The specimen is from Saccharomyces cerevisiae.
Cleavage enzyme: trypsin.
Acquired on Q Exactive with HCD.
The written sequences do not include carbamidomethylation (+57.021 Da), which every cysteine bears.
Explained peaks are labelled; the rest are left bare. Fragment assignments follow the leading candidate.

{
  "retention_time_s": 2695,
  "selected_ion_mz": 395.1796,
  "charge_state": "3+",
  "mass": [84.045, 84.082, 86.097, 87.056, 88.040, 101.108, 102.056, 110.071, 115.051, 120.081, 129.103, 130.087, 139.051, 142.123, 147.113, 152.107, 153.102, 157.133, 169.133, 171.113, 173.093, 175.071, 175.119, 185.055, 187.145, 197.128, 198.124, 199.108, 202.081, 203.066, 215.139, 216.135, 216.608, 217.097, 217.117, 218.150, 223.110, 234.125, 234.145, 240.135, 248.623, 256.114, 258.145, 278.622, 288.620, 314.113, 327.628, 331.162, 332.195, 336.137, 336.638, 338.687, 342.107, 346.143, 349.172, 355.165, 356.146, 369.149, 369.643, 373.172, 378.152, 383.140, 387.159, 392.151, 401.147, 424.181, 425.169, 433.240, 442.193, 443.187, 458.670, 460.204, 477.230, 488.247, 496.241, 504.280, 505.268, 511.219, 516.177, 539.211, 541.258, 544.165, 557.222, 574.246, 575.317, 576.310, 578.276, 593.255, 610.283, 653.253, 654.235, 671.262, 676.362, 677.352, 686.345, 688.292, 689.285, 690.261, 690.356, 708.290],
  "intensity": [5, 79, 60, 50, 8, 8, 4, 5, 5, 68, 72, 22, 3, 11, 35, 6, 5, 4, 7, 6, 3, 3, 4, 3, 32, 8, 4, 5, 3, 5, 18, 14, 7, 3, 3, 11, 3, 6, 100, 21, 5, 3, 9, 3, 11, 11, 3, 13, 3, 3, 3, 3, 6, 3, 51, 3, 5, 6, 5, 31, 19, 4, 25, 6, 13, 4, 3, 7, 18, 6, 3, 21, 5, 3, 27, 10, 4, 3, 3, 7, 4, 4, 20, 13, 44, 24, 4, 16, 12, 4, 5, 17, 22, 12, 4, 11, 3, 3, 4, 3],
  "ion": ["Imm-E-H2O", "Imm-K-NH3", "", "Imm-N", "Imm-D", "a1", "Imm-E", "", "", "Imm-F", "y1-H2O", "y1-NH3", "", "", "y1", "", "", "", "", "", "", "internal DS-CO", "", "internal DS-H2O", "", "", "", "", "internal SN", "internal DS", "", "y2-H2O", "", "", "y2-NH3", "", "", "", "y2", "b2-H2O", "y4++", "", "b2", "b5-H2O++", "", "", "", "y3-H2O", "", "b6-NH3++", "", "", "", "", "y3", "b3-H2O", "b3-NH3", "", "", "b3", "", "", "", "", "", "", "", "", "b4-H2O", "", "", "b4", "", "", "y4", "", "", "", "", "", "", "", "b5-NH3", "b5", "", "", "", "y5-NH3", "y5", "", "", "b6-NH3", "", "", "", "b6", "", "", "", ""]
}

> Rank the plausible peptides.
KEDSNNFDSK (prob. 0.99)
Likely co-fragmented peptide: LTAATNAK (2+), giving b2 215.139, y2 218.150, y3 332.195, y4 433.240, y5 504.280, y6 575.317, y7 676.362